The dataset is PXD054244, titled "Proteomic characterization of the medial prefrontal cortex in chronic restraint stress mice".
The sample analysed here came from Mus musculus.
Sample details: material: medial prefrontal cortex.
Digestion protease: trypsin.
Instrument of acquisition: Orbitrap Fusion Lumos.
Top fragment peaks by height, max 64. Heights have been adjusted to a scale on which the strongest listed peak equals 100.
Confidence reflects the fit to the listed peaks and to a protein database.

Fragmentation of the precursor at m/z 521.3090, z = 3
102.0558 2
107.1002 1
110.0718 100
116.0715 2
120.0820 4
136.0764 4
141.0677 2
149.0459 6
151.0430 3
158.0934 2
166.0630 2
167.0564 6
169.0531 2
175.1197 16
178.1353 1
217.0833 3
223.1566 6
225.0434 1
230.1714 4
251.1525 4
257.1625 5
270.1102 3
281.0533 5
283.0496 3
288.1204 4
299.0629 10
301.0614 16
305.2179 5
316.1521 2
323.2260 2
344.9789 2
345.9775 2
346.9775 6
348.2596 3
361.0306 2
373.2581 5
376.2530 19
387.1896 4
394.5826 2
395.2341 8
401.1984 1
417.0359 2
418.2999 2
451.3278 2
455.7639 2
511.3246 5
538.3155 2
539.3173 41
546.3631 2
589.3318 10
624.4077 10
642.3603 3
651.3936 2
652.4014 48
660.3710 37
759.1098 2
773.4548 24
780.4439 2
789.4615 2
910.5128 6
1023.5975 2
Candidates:
* (+304.21)-AYLHIASEVVR | 0.99
Formula: C65[13C]7H117N17[15N]2O19
Monoisotopic mass: 1560.8949 Da
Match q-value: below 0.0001
Organism: Mus musculus
Observed mass: 1560.905 Da
Order not shown by the fragments: S7-E8
Fragment ions: 175.1197 y_1, 373.2581 y_3, 589.3318 y_5, 660.3710 y_6, 773.4548 y_7, 910.5128 y_8, 455.7639 y_8^2+, 1023.5975 y_9, 376.2530 b_1, 539.3173 b_2, 652.4014 b_3, 789.4615 b_4, 395.2341 b_4^2+, 158.0934 y_1-NH3, 257.1625 y_2-NH3, 642.3603 y_6-H2O, 348.2596 a_1, 511.3246 a_2, 624.4077 a_3, 217.0833 internal SE, 223.1566 internal LH-CO, 251.1525 internal LH, 270.1102 internal ASE-H2O, 288.1204 internal ASE, 316.1521 internal SEV, 387.1896 internal ASEV, 102.0558 E immonium, 110.0718 H immonium, 136.0764 Y immonium, 305.2179 cleaved tag